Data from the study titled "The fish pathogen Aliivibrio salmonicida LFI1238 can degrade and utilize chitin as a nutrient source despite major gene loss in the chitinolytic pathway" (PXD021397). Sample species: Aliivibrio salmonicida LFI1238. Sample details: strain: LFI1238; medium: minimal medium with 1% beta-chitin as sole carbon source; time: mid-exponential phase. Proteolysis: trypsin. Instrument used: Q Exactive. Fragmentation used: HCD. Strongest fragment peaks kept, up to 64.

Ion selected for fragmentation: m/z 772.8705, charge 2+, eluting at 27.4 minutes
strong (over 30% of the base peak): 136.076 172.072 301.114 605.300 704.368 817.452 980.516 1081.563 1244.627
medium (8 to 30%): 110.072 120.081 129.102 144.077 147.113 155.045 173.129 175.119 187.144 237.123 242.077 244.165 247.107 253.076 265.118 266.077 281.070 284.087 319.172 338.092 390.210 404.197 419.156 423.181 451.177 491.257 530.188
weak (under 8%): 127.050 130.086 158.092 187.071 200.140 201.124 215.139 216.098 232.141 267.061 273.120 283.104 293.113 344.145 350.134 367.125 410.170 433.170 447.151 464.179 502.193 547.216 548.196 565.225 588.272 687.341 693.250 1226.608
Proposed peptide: NGEYTYIVNTASGR (prob. 0.99)
Modified residues: none
Share of listed intensity explained: 75%
Cleavages seen: 12 of 13
Protein match: Carbamoyl phosphate synthase large chain (carB, B6END0)
Position in protein: 1006-1019
Measured neutral mass: 1543.726 Da
Order not shown by the fragments: N1-G2
Fragment assignments: 136.076 (imm(Y)), 144.077 (a2+), 155.045 (b2-NH3+), 158.092 (y1-NH3+), 172.072 (b2+), 175.119 (y1+), 187.071 (internal GE), 216.098 (internal NT), 232.141 (y2+), 237.123 (internal YT-CO), 247.107 (internal YT-H2O), 265.118 (internal YT), 273.120 (a3+), 283.104 (b3-H2O+), 284.087 (b3-NH3+), 293.113 (internal EY), 301.114 (b3+), 319.172 (y3+), 350.134 (internal GEY), 390.210 (y4+), 447.151 (b4-NH3+), 464.179 (b4+), 491.257 (y5+), 547.216 (b5-H2O+), 548.196 (b5-NH3+), 565.225 (b5+), 588.272 (y6-NH3+), 605.300 (y6+), 687.341 (y12++), 704.368 (y7+), 817.452 (y8+), 980.516 (y9+), 1081.563 (y10+), 1226.608 (y11-H2O+), 1244.627 (y11+)